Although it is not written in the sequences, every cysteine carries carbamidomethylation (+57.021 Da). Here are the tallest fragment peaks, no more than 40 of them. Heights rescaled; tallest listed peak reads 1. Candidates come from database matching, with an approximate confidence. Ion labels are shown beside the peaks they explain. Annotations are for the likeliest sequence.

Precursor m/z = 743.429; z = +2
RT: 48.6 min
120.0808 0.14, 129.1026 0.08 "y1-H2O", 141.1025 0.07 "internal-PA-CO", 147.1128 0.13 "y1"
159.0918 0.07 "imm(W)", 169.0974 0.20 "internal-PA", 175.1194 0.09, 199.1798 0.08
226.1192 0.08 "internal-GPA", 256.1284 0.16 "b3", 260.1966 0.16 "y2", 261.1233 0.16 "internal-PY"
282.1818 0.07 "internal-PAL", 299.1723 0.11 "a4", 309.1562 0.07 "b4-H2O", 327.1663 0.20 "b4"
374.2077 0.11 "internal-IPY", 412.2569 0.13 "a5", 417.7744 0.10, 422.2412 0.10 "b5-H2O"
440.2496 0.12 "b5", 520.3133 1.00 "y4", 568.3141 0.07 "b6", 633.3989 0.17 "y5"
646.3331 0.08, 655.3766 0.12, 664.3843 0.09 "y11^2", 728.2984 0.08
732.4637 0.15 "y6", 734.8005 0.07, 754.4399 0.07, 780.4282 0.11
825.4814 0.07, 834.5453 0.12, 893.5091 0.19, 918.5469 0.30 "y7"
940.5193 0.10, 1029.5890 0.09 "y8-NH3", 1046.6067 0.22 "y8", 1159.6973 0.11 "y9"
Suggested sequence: TGPALQWVIPYIK (firm)
Mods: none; Monoisotopic mass: 1484.8391 Da; Intensity explained: 75%; Bonds covered: 10 of 12; Order taken from the database: T1-G2, P10-Y11

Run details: Sample species: Homo sapiens. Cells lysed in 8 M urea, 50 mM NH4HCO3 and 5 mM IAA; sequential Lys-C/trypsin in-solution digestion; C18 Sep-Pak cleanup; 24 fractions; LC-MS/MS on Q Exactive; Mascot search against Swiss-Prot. The fragments were produced by HCD.